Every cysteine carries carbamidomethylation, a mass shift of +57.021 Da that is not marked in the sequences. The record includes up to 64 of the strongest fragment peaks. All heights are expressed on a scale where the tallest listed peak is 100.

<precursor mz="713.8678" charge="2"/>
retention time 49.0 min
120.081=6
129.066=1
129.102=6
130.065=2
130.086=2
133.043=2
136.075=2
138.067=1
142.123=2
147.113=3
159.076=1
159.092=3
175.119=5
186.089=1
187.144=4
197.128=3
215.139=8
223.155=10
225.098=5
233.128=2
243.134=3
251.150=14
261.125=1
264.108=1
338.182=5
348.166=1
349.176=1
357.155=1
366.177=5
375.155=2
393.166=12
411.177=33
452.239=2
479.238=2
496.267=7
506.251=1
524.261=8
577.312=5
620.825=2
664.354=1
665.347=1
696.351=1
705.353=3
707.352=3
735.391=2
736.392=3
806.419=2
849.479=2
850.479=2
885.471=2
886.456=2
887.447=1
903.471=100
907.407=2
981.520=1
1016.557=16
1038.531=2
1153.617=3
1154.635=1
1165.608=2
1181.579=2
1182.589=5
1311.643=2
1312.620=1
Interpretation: WSHLPVCTSALR
Certainty: high
Other candidates: nothing close
Modifications: only the fixed ones
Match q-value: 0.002
Peptide ends: one end was not made by the enzyme
Order not shown by the fragments: C7-L11
Identified fragments: 903.471 y8 | 411.177 b3 | 1016.557 y9 | 251.150 int. HL | 393.166 b3-H2O | 223.155 int. HL-CO | 524.261 b4 | 496.267 a4 | 338.182 int. SHL | 225.098 int. SH | 175.119 y1 | 577.312 y10^2 | 197.128 int. PV | 1153.617 y10 | 707.352 y6 | 159.092 W immonium | 705.353 prec-NH3^2 | 806.419 y7 | 133.043 C(cam) immonium | 620.825 y11^2 | 452.239 y8^2 | 506.251 b4-H2O | 159.076 int. SA

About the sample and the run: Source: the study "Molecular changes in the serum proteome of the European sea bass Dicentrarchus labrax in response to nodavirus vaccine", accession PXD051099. The analysed material came from Dicentrarchus labrax. Experimental condition: material: blood serum. For digestion, trypsin was used. For these measurements the instrument was Orbitrap Exploris 480.